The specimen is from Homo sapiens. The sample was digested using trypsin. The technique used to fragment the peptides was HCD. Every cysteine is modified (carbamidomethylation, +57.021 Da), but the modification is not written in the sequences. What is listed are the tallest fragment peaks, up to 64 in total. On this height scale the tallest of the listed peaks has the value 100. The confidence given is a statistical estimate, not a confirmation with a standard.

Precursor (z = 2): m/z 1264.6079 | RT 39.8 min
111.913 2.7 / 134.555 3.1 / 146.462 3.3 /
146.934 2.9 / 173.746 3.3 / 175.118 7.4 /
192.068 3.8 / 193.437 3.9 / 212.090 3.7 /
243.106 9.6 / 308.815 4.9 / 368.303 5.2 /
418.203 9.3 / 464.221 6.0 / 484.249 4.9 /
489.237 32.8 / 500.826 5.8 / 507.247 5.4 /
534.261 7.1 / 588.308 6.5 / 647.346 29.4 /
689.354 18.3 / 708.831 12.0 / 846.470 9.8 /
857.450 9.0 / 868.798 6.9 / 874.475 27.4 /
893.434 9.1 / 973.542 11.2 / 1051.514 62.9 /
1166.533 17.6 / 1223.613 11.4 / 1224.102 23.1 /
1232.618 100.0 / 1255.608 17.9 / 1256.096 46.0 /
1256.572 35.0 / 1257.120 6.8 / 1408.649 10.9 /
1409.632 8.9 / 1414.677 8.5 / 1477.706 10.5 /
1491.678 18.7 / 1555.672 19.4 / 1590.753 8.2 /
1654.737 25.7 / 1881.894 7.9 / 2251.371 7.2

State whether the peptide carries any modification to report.
The answer is yes: oxidation on M10.

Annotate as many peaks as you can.
y1 +R (175.118) | y3 +NE (418.203) | y4 +A (489.237) | y5 +V (588.308) | y6 +T (689.354) | y8 +GF (893.434) | y10 +GT (1051.514) | y11 +D (1166.533) | y13 +NQ (1408.649) | y14 +M(ox) (1555.672) | y15 +V (1654.737) | y17 +QV (1881.894) | b5 (534.261) | b6 +I (647.346) | b8 +QV (874.475) | b9 +V (973.542) | b13 (1477.706) | y14-CH4SO (1491.678) | b8-NH3 (857.450) | precursor-H2O^2 (1255.608) | precursor-NH3^2 (1256.096) | int NQ (243.106)

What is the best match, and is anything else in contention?
KYNGAIQVVM(ox)NQDGTGFTVANER (99%)